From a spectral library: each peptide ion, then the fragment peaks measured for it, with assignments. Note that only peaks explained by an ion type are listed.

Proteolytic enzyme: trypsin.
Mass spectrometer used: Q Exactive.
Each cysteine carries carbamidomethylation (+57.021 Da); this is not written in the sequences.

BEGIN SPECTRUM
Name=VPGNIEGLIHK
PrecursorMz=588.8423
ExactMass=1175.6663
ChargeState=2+
102.056, 35 Imm-E
110.072, 100 Imm-H
129.103, 56 y1-H2O
130.087, 36 y1-NH3
147.113, 50 y1
169.134, 20 a2
266.161, 19 y2-H2O
269.125, 36 int PGN
284.172, 46 y2
300.156, 15 int IEG
539.301, 22 y10^2
567.361, 10 y5
696.406, 22 y6
980.546, 26 y9
END SPECTRUM
Probability: 99%

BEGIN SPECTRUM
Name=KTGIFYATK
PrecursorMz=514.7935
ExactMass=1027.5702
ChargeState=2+
74.061, 5 Imm-T
84.082, 100 Imm-K-NH3
86.097, 25 Imm-L/I
101.108, 5 a1
120.081, 6 Imm-F
129.103, 59 y1-H2O
130.087, 10 y1-NH3
136.076, 6 Imm-Y
147.113, 14 y1
212.139, 2 b2-H2O
230.150, 4 b2
248.161, 12 y2
254.150, 3 int TGI-H2O
272.160, 6 int TGI
283.144, 4 int FY-CO
311.139, 5 int FY
318.182, 5 int GIF
319.199, 11 y3
382.176, 3 int FYA
419.228, 3 int TGIF
482.262, 13 y4
547.325, 3 b5
629.330, 15 y5
710.385, 3 b6
781.426, 6 b7
799.437, 21 y7
882.470, 7 b8
900.484, 27 y8
END SPECTRUM
Probability: 99%

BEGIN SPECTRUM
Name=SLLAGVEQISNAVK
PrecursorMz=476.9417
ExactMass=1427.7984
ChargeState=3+
101.071, 8 Imm-Q
102.056, 15 Imm-E
129.066, 8 int AG
130.087, 8 y1-NH3
147.113, 13 y1
157.098, 6 int GV
157.134, 10 int LA-CO
173.129, 100 a2
185.129, 8 int LA
201.124, 33 b2
202.082, 17 int SN
227.176, 5 int LL
228.136, 4 int AGV
240.097, 7 int EQ-H2O
242.150, 11 int QI
246.182, 8 y2
258.108, 5 int EQ
273.120, 24 int SNA
311.172, 5 int QIS-H2O
314.206, 7 b3
317.220, 5 y3
329.182, 4 int QIS
372.190, 5 int SNAV
386.204, 4 int ISNA
424.257, 7 b5-H2O
431.261, 4 y4
442.266, 4 b5
518.294, 37 y5
631.378, 18 y6
742.408, 7 y7-NH3
759.431, 6 y7
888.476, 5 y8
END SPECTRUM
Probability: 99%

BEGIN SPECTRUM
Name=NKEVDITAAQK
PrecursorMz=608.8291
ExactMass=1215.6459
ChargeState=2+
101.071, 6 Imm-Q
129.102, 100 y1-H2O
130.086, 14 y1-NH3
147.113, 23 y1
173.091, 4 int TA
226.118, 27 b2-NH3
243.146, 21 b2
257.160, 14 y2-H2O
258.145, 32 y2-NH3
275.170, 14 y2
346.208, 19 y3
354.176, 9 b3-H2O
355.160, 11 b3-NH3
372.186, 25 b3
417.247, 16 y4
472.242, 5 int KEVD
518.292, 11 y5
631.375, 7 y6
746.402, 21 y7
845.474, 27 y8
974.519, 24 y9
END SPECTRUM
Probability: 99%